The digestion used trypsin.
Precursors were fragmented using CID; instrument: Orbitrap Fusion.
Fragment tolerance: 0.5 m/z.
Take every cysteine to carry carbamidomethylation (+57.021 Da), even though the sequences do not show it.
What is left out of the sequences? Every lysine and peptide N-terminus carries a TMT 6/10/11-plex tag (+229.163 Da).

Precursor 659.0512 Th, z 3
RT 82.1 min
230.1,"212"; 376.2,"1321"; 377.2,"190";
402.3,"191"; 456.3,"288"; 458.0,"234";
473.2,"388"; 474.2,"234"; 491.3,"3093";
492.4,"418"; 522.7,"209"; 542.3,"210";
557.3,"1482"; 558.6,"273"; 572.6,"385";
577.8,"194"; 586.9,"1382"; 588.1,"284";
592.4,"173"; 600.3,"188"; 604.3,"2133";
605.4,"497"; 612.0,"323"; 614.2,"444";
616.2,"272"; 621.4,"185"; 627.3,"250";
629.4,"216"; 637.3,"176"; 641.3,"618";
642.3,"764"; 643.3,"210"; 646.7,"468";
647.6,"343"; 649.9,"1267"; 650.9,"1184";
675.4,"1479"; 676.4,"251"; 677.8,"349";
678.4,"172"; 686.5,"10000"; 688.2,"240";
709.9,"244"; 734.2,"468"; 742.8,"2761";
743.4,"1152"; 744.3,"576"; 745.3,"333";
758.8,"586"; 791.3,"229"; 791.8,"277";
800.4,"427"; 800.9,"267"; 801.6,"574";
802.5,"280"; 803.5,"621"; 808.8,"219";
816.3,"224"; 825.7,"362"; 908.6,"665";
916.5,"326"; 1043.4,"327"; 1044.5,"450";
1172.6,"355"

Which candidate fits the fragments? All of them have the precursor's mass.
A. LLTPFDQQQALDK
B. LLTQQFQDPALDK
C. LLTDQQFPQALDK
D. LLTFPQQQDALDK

LLTPFDQQQALDK, choice A. Ion matches (b and y): 14 for A, 7 for B, 12 for C and 9 for D.

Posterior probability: 99%
Marked peaks: b10^2 at 686.5, y2 at 491.3, b11^2 at 742.8, y3 at 604.3, b3 at 557.3, y4 at 675.4, b8^2 at 586.9, y1 at 376.2, y5 at 803.5, y3 13C at 605.4, b7 at 1044.5, b12^2 at 800.4, y2 13C at 492.4, b8 at 1172.6, b6 at 916.5, b2 at 456.3, y4 13C at 676.4, y10^2 at 709.9, b7^2 at 522.7, y1 13C at 377.2